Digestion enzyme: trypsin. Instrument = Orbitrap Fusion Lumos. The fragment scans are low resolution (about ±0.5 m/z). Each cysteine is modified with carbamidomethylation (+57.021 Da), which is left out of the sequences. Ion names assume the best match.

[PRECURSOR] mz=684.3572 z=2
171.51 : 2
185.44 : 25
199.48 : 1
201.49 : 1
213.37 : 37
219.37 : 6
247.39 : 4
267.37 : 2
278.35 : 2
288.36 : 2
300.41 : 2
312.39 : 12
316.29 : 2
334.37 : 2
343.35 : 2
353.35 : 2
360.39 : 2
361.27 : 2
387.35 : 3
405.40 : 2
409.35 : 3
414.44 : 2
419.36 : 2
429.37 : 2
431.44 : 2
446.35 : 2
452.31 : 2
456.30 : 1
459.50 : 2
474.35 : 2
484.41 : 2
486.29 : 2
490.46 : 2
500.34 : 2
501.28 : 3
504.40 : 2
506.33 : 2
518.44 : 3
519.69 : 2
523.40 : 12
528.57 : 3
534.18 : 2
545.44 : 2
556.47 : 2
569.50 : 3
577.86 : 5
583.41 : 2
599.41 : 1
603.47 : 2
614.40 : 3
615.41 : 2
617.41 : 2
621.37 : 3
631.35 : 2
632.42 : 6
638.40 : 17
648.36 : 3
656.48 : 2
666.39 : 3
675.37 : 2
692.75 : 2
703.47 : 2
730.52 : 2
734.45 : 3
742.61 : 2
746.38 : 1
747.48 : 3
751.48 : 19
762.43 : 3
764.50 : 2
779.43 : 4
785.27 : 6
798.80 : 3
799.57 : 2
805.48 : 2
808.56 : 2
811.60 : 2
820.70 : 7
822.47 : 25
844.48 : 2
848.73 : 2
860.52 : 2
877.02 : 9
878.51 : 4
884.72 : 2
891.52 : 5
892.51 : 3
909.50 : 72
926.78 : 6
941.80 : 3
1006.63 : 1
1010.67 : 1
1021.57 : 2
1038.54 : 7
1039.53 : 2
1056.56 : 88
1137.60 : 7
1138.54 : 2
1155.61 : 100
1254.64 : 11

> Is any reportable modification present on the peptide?
Negative.

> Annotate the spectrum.
278.35: y2 | 409.35: y3 | 523.40: y4 | 638.40: y5 | 751.48: y6 | 822.47: y7 | 909.50: y8 | 1056.56: y9 | 1155.61: y10 | 1254.64: y11 | 213.37: b2 | 312.39: b3 | 617.41: b6 | 730.52: b7 | 506.33: y4-NH3 | 621.37: y5-NH3 | 734.45: y6-NH3 | 891.52: y8-H2O | 1038.54: y9-H2O | 1137.60: y10-H2O | 185.44: a2 | 431.44: a4 | 518.44: a5 | 1138.54: y10-H2O 13C

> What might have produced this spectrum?
IVVFSAIDNMMK
Reliability: 99%

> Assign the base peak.
The annotation at m/z 1155.61 is y10, which stands for the last 10 residues (VFSAIDNMMK), charge 1+.

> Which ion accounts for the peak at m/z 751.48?
For m/z 751.48, the assignment is y6: the last 6 residues (IDNMMK), charge 1+.

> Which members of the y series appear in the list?
y2, y3, y4, y5, y6, y7, y8, y9, y10 and y11.

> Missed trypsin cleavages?
No, none.